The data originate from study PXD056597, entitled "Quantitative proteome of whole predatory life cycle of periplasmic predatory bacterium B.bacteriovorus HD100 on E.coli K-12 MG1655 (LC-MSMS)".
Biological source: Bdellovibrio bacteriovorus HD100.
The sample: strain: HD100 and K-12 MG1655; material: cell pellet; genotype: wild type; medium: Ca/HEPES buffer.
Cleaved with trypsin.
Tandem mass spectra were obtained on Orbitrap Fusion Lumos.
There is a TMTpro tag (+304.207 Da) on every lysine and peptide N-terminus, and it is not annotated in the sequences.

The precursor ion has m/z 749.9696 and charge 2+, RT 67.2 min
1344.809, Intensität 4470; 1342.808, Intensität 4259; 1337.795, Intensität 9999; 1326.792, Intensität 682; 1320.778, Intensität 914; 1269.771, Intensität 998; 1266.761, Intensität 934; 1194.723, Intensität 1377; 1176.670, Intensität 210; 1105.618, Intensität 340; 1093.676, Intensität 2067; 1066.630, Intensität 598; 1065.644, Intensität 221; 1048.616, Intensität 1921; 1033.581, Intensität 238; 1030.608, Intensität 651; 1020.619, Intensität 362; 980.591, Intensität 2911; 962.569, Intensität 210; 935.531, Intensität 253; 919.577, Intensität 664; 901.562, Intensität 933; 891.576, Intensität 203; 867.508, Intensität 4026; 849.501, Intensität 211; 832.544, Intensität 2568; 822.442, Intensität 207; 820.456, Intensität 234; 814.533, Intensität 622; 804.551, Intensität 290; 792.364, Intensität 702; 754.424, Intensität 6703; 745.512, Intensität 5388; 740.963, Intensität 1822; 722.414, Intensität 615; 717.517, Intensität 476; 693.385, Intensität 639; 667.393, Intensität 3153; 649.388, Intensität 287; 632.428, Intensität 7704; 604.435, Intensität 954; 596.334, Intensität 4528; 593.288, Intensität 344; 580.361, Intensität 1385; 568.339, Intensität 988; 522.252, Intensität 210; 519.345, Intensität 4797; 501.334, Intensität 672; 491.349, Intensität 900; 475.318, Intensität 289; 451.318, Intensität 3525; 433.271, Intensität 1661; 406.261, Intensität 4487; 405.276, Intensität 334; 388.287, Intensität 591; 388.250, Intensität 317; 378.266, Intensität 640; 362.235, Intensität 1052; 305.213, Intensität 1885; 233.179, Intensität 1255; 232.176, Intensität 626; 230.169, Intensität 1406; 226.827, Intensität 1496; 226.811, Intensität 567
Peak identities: cleaved tag at 305.213; a1 at 378.266; b1 at 406.261; y1 at 451.318; a2 at 491.349; b2-H2O at 501.334; b2 at 519.345; y2 at 580.361; a3 at 604.435; b3 at 632.428; y3-H2O at 649.388; y3 at 667.393; a4 at 717.517; parent-H2O^2 at 740.963; b4 at 745.512; y4 at 754.424; a5 at 804.551; b5-H2O at 814.533; b5 at 832.544; y5-H2O at 849.501; y5 at 867.508; a6 at 891.576; b6-H2O at 901.562; b6 at 919.577; y6 at 980.591; a7 at 1020.619; b7-H2O at 1030.608; b7 at 1048.616; y7 at 1093.676
Peptide call: TLLLSSEK
Estimated confidence: 99%
Modifications: only the fixed ones
Matched intensity: 59%
Bonds covered: 7 of 7
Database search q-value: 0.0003
Source protein: Penicillin-binding protein 1A (mrcA, Q6MRC8)
Protein positions: 133-140
Species: Bdellovibrio bacteriovorus
Measured neutral mass: 1497.925 Da